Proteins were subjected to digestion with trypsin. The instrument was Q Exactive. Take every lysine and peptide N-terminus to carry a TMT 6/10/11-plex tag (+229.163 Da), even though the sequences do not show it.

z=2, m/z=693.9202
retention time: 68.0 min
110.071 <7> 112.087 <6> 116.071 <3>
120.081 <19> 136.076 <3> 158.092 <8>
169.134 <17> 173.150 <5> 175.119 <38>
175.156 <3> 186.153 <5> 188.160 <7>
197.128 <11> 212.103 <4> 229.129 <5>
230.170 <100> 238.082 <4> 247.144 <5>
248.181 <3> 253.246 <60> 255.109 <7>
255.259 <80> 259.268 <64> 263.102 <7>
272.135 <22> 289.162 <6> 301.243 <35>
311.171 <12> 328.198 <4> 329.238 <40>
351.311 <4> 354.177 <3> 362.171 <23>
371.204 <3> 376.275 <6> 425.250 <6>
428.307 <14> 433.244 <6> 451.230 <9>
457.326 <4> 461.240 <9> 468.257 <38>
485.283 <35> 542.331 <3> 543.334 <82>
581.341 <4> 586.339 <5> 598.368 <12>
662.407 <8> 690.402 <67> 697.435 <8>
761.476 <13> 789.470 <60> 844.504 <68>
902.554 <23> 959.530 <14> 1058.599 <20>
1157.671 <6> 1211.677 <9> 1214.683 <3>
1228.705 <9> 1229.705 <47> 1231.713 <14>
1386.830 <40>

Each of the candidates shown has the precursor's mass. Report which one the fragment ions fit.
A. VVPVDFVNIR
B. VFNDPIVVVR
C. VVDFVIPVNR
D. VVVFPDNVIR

Result: C, VVDFVIPVNR. Matched b and y fragment ions: 5 for A, 3 for B, 14 for C and 5 for D.

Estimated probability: 0.99
Fragment ions: 175.12 y1; 289.16 y2; 485.28 y4; 598.37 y5; 697.44 y6; 844.50 y7; 959.53 y8; 1058.60 y9; 329.24 b1; 428.31 b2; 543.33 b3; 690.40 b4; 789.47 b5; 902.55 b6; 158.09 y1-NH3; 272.14 y2-NH3; 371.20 y3-NH3; 468.26 y4-NH3; 581.34 y5-NH3; 301.24 a1; 662.41 a4; 761.48 a5; 1386.83 prec; 169.13 int(PV-CO); 197.13 int(PV); 247.14 int(FV); 263.10 int(DF); 311.17 int(PVN); 362.17 int(VDF); 461.24 int(VDFV); 112.09 imm R-NH3; 120.08 imm F; 230.17 intact tag